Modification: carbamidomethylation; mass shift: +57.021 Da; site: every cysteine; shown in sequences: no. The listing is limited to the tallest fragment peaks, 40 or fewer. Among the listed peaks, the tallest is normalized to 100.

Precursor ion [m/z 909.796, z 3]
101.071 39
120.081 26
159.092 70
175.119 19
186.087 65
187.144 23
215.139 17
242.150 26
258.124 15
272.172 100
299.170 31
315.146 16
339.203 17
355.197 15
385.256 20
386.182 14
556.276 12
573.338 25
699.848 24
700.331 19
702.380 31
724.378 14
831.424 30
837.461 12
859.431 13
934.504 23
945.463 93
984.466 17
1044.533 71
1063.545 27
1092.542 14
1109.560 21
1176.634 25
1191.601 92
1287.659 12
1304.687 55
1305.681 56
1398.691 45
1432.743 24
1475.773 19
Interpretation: GQLQEGSPIQAWQLFVNEESTIPR (prob. 0.99)
Modifications: none
Bond coverage: 16 of 23
Source protein: Polymeric immunoglobulin receptor (PIGR, P01833)
Protein positions: 331-354
Neutral mass: 2726.366 Da
What each peak is: 272.172 [y2] | 945.463 [y8] | 1191.601 [y10] | 1044.533 [y9] | 159.092 [imm. W] | 186.087 [b2] | 1305.681 [y11 iso1] | 1304.687 [y11] | 101.071 [imm. Q] | 299.170 [b3] | 702.380 [y6] | 831.424 [y7] | 120.081 [imm. F] | 242.150 [int QL] | 573.338 [y5] | 1432.743 [y12] | 187.144 [int TI-CO] | 1109.560 [b11] | 385.256 [y3] | 700.331 [b7] | 175.119 [y1] | 215.139 [int TI] | 339.203 [int PIQ] | 315.146 [int WQ] | 258.124 [int AW] | 355.197 [int GSPI] | 724.378 [int PIQAWQ] | 386.182 [int QAW] | 1092.542 [b11-NH3] | 556.276 [b5] | 1287.659 [y11-NH3]

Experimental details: The specimen is from Homo sapiens. Conditions of this sample: material: saliva; clinical group: healthy; fraction: 6. The experiment used HCD for fragmentation.